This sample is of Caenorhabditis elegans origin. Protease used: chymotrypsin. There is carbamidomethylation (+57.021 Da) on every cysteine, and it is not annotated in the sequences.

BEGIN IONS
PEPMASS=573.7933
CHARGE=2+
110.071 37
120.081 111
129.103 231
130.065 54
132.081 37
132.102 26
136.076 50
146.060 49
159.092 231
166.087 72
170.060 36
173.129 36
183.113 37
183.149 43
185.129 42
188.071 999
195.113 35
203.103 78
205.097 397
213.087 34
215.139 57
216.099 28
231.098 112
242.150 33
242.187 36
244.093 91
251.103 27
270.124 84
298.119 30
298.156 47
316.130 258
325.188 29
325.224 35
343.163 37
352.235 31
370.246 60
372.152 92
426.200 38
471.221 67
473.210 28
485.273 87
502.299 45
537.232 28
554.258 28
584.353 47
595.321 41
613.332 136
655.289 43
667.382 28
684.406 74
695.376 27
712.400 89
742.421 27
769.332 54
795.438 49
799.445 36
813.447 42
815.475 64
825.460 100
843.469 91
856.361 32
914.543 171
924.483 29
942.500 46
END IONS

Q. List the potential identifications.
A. KIQDQVTEW
Conf.: confident, 99%
Lower-ranked matches: nothing close

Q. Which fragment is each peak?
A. 159.092: imm. W | 205.097: y1 | 242.187: b2 | 316.130: y2-18 | 343.163: internal DQV | 352.235: b3-18 | 370.246: b3 | 372.152: internal QDQ | 471.221: internal QDQV | 485.273: b4 | 595.321: b5-18 | 613.332: b5 | 684.406: a6 | 695.376: b6-17 | 712.400: b6 | 795.438: b7-18 | 813.447: b7 | 924.483: b8-18 | 942.500: b8

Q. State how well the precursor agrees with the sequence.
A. Referenced to the computed m/z of 573.7931, the error is +0.3 ppm.

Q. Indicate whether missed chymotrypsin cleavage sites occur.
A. Zero missed sites.